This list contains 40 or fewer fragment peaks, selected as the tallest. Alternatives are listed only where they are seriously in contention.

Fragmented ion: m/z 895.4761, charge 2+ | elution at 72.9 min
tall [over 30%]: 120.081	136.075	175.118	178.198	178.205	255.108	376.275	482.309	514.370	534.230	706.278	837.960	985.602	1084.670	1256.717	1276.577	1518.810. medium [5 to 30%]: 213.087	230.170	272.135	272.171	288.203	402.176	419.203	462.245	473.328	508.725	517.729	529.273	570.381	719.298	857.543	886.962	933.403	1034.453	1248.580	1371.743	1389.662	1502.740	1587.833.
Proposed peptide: DRFDGDVQTLELLLR (99%)
PTMs: none
Molecular formula: C78H128N22O26
Error: +0.4 ppm
Intensity explained: 68%
Bonds covered: 12 of 14
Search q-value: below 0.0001
Protein: Uncharacterized aarF domain-containing protein kinase 5 (Adck5, Q80V03)
Protein positions: 236-250
Measured neutral mass: 1788.938 Da
Order not fixed by the main ion series: G5-D6, L10-E11
Peak labels: 175.12 [y1], 288.20 [y2], 514.37 [y4], 857.54 [y7], 985.60 [y8], 1084.67 [y9], 1256.72 [y11], 1371.74 [y12], 1518.81 [y13], 837.96 [y14++], 272.14 [b2], 419.20 [b3], 534.23 [b4], 706.28 [b6], 933.40 [b8], 1034.45 [b9], 517.73 [b9++], 1276.58 [b11], 1389.66 [b12], 1502.74 [b13], 255.11 [b2-NH3], 402.18 [b3-NH3], 508.73 [b9-H2O++], 1248.58 [a11], 886.96 [parent-NH3++], 120.08 [imm(F)]

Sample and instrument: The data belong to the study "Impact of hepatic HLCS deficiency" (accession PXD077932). Source organism: Mus musculus. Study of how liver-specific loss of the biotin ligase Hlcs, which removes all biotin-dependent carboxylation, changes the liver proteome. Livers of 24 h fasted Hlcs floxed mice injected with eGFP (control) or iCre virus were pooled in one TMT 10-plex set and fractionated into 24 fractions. Conditions of this sample: run type: fraction series; material: liver; genotype: Hlcs floxed; time: 24 h fasted; tmt mix: eGFP-injected control and iCre-injected Hlcs liver knockout; fraction: 20. Digestion: trypsin. Measured on Orbitrap Fusion Lumos (HCD).